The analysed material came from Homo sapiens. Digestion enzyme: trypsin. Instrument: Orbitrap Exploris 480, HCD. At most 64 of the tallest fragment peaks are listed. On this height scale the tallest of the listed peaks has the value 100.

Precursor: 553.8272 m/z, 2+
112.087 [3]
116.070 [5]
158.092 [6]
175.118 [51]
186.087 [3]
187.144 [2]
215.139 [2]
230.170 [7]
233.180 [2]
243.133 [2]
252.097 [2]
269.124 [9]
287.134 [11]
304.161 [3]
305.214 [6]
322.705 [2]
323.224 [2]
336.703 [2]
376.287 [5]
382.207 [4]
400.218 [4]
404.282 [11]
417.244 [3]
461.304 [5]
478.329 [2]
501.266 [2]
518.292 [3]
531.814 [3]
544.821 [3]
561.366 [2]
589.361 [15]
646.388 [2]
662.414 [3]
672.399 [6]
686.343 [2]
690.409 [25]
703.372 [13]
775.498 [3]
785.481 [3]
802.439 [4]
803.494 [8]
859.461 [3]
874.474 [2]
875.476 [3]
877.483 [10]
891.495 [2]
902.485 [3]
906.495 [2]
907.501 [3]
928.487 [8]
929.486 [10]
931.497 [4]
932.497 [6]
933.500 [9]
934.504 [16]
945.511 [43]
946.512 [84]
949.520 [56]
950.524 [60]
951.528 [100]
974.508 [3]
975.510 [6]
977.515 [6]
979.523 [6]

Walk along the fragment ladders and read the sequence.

Precursor at m/z 553.8272 and 2+, hence neutral mass 1105.640 Da.

Starting from water plus a proton (19.018), the y series reads from the C-terminus:
y1 175.118: +156.100 = R
y2 304.161: +129.043 = E
y3 417.244: +113.083 = L/I
y4 518.292: +101.048 = T
y6 703.372: +185.080 = a mass that would fit A + N, or G + Q
Delta mass, final y ion to intact peptide (MH+): 403.28 = V with the terminal +304.21

Starting from a proton (1.007), the b series reads from the N-terminus:
b1 404.282: +403.275 = V with the terminal +304.21
b2 461.304: +57.022 = G
b3 589.361: +128.057 = Q
b4 690.409: +101.048 = T
b5 803.494: +113.085 = L/I
Between the last b ion and the whole peptide (MH+ - H2O): 285.14 = a mass that would fit E + R, or V + W

We match the spectrum to (tmtpro)-VGQTIER, calculated mass 1105.642 Da. These steps cannot tell L from I.

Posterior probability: 99%
Peaks accounted for: 112.09 [imm(R-NH3)]; 158.09 [y1-NH3]; 175.12 [y1]; 287.13 [y2-NH3]; 304.16 [y2]; 305.21 [cleaved tag]; 376.29 [a1]; 400.22 [y3-NH3]; 404.28 [b1]; 417.24 [y3]; 461.30 [b2]; 501.27 [y4-NH3]; 518.29 [y4]; 544.82 [p-H2O(2+)]; 561.37 [a3]; 589.36 [b3]; 662.41 [a4]; 672.40 [b4-H2O]; 686.34 [y6-NH3]; 690.41 [b4]; 703.37 [y6]; 775.50 [a5]; 785.48 [b5-H2O]; 803.49 [b5]